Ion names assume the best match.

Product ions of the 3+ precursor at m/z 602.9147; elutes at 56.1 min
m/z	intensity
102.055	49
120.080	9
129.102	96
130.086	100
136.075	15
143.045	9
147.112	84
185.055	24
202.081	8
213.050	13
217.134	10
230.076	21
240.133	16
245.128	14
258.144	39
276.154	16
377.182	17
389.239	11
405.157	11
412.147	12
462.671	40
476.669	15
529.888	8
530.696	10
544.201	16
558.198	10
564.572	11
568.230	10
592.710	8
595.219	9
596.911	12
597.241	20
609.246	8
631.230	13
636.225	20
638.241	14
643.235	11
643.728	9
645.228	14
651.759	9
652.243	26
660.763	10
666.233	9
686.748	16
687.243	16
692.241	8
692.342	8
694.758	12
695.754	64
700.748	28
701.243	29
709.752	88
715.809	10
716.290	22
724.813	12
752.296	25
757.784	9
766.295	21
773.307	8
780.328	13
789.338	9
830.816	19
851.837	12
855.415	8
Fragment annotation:
mz,ion
102.055,imm E
129.102,y1-H2O+
130.086,y1-NH3+
136.075,imm Y
147.112,y1+
202.081,a2+
213.050,b2-NH3+
230.076,b2+
258.144,y2-H2O+
276.154,y2+
389.239,y3+
564.572,y14+++
596.911,p-H2O+++
597.241,p-NH3+++
609.246,y10-H2O++
692.342,y6+
715.809,y12-H2O++
724.813,y12++
780.328,y13-H2O++
789.338,y13++
855.415,y7+
Assignment: DNENVVNEYSSELEK plus a calcium ion in place of two protons (+37.947 Da), site not determined
Chance of being right: 90%
Protein: Fibrinogen beta chain (FGB, P02675)
Species: Homo sapiens
Precursor neutral mass: 1805.722 Da

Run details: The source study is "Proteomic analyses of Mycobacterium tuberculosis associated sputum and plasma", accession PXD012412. Species listed for the study: Mycobacterium tuberculosis and Homo sapiens. Recorded for this sample: material: blood plasma; extract: FASP tryptic digest. The enzyme used for digestion was trypsin. Instrument and fragmentation method: Q Exactive, HCD.